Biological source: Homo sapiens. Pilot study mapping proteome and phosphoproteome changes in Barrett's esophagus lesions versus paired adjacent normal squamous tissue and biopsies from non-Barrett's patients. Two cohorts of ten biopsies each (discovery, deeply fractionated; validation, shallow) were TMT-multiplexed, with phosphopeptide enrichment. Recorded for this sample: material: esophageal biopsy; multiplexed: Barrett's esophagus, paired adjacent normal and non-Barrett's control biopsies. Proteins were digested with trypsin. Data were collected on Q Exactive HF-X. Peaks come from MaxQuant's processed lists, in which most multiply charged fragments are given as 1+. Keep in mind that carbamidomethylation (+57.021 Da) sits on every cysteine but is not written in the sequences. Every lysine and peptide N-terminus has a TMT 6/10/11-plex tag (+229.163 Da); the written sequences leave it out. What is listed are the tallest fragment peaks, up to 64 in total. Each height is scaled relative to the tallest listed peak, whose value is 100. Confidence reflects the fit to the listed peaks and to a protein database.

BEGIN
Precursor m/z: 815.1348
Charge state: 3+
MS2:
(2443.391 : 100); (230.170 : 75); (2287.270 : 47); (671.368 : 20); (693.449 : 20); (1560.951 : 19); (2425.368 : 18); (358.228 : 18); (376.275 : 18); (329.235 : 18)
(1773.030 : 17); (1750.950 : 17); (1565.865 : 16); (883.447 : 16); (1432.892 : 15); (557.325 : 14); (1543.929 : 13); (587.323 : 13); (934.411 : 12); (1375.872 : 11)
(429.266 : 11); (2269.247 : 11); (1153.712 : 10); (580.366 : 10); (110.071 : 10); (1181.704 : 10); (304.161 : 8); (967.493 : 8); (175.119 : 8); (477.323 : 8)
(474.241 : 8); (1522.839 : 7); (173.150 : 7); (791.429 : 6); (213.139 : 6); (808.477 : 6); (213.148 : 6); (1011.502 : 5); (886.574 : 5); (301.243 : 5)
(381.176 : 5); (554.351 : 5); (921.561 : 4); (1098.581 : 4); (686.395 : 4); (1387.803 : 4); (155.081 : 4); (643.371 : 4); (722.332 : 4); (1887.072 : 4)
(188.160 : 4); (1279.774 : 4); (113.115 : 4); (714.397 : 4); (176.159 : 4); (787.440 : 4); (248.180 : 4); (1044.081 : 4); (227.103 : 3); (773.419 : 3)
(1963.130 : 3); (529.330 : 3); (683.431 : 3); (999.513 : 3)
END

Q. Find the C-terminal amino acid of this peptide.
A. Lysine, written K.

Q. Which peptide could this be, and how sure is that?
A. QAQNPDQGPKLDLGFK (confidence 0.99)

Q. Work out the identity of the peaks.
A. 230.170 [whole tag]; 358.228 [b1]; 376.275 [y1]; 429.266 [b2]; 529.330 [a3]; 557.325 [b3]; 580.366 [y3]; 643.371 [a4]; 671.368 [b4]; 683.431 [internal PKLD]; 693.449 [y4]; 808.477 [y5]; 883.447 [b6]; 921.561 [y6]; 1011.502 [b7]; 1375.872 [y8]; 1432.892 [y9]; 1522.839 [b10]; 1543.929 [y10-NH3]; 1560.951 [y10]; 1750.950 [b12]; 1773.030 [y12]; 1887.072 [y13]; 2443.391 [prec]

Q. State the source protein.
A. Adaptin ear-binding coat-associated protein 2 (NECAP2, Q9NVZ3), residues 138 to 153.